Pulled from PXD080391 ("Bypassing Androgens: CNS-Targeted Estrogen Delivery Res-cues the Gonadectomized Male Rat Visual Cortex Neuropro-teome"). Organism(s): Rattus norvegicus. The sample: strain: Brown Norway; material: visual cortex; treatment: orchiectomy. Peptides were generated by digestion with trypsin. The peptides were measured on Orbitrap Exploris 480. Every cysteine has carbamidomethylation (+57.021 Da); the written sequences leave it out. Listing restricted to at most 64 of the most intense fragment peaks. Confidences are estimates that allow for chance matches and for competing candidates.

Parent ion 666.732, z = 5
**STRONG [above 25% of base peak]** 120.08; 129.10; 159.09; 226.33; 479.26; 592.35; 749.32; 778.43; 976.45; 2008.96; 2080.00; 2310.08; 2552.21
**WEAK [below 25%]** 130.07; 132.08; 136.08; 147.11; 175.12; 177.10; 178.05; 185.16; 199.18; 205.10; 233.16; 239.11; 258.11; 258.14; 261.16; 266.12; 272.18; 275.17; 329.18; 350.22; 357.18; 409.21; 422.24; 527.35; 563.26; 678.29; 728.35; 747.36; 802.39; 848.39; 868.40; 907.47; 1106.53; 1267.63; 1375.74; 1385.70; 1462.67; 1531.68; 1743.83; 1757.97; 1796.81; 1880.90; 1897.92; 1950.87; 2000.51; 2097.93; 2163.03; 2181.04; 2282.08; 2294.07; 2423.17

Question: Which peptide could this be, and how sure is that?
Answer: IVHQHLEQREDESAAHQATEIEWLGFQK - 99%

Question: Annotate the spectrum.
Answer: 120.08 [F immonium], 129.10 [y1-H2O], 147.11 [y1], 159.09 [W immonium], 177.10 [int(GF-CO)], 185.16 [a2], 205.10 [int(GF)], 258.11 [int(EQ)], 258.14 [y2-NH3], 266.12 [int(HQ)], 275.17 [y2], 329.18 [b8+++], 350.22 [b3], 422.24 [y3], 479.26 [y4], 592.35 [y5], 778.43 [y6], 907.47 [y7], 1385.70 [b11], 1743.83 [b15], 1880.90 [b16], 2008.96 [b17], 2080.00 [b18], 2163.03 [b19-H2O], 2181.04 [b19], 2282.08 [a20], 2310.08 [b20], 2423.17 [b21], 2552.21 [b22]

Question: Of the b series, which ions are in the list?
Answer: b3, b8, b11, b15, b16, b17, b18, b19, b20, b21 and b22.

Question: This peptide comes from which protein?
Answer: Ermin (Ermn, Q5RJL0), residues 133 to 160.

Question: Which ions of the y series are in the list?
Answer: y1, y2, y3, y4, y5, y6 and y7.

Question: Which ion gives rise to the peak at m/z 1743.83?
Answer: That's b15 at m/z 1743.83, in other words the first 15 residues (IVHQHLEQREDESAA), charge 1+.